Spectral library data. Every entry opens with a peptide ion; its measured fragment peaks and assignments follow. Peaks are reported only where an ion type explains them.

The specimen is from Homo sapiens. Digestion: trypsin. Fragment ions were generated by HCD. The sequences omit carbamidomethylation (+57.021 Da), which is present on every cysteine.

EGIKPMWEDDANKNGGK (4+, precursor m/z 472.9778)
129.103 65 y1-H2O
147.113 8 y1
159.092 100 W immonium
201.106 9 PM-CO internal
229.101 12 PM internal
231.062 9 DD internal
254.150 13 b5-H2O(2+)
261.156 15 y3
344.691 22 y7(2+)
357.195 12 KPM internal
375.199 25 y4
402.205 23 y8(2+)
410.241 11 b4-H2O
415.180 9 PMW internal
459.718 34 y9(2+)
503.295 15 y5
507.293 53 b5-H2O
515.234 43 y10-H2O(2+)
524.240 37 y10(2+)
543.276 9 KPMW internal
608.766 12 y11-NH3(2+)
617.275 14 y11(2+)
617.781 17 y11(2+) isotope
638.334 64 b6-H2O
688.375 14 y7
731.326 12 y13(2+)
731.827 12 y13(2+) isotope
803.402 10 y8
824.411 12 b7-H2O
918.430 14 y9
Confidence: very high, 99%

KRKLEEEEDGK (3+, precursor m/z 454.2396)
101.108 4 a1
102.055 20 E immonium
129.102 75 y1-H2O
130.086 20 y1-NH3
147.113 19 y1
186.124 18 y2-H2O
187.107 3 y2-NH3
204.134 100 y2
268.176 4 b2-NH3
285.206 3 b2
319.160 5 y3
319.706 3 b5-NH3(2+)
328.215 7 b5(2+)
392.737 15 b6(2+)
448.247 6 b7-H2O(2+)
448.564 35 p-NH3(3+)
457.258 5 b7(2+)
521.778 7 b8(2+)
526.387 5 b4
570.782 21 b9-NH3(2+)
577.245 7 y5
579.297 51 b9(2+)
599.287 4 b10-NH3(2+)
607.808 15 b10(2+)
616.808 7 y10(2+)
655.428 4 b5
706.291 5 y6
Confidence: very high, 99%

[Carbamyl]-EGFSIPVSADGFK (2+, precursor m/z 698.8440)
102.055 15 E immonium
120.081 53 F immonium
129.102 19 y1-H2O
130.087 6 y1-NH3
145.061 11 a1
147.113 10 y1
169.133 11 PV-CO internal
173.056 31 b1
187.072 11 AD internal
197.129 9 PV internal
230.077 27 b2
349.151 14 a3
351.203 10 y3
377.147 13 b3
446.167 36 b4-H2O
464.177 7 b4
466.233 6 y4
470.226 8 PVSAD internal
559.252 5 b5-H2O
624.298 13 y6
802.406 5 y8-H2O
820.421 100 y8
933.495 7 y9
1020.534 19 y10
1224.623 6 y12
Confidence: very high, 99%